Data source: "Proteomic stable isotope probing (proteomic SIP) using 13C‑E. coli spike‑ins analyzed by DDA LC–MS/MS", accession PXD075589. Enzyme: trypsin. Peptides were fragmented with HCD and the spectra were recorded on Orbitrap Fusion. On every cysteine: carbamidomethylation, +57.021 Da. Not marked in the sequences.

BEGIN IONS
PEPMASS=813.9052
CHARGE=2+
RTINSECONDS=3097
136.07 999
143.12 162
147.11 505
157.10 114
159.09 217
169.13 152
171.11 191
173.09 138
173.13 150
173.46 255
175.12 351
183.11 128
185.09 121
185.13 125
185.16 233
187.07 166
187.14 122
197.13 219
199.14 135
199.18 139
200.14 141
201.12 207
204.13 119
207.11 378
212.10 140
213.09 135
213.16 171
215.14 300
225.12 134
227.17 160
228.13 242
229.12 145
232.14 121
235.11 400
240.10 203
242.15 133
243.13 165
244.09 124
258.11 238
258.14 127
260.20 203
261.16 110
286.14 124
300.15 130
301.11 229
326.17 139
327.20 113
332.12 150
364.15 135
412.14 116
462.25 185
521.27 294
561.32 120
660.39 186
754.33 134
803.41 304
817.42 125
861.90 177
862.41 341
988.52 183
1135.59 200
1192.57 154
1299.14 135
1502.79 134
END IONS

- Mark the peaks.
  * 147.11 = y1 +K
* 260.20 = y2 +I
* 462.25 = y4 +SD
* 561.32 = y5 +V
* 660.39 = y6 +V
* 988.52 = y9 +DNV
* 1135.59 = y10 +F
* 235.11 = b2 +YA
* 364.15 = b3 +E
* 207.11 = a2
* 136.07 = imm(Y)

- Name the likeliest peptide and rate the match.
  YAEQFDNVVVSDIK
Probability correct: 99%

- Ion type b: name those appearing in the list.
  b2 and b3.

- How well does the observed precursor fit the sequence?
  Error +1.3 ppm vs. calculated m/z 813.9041.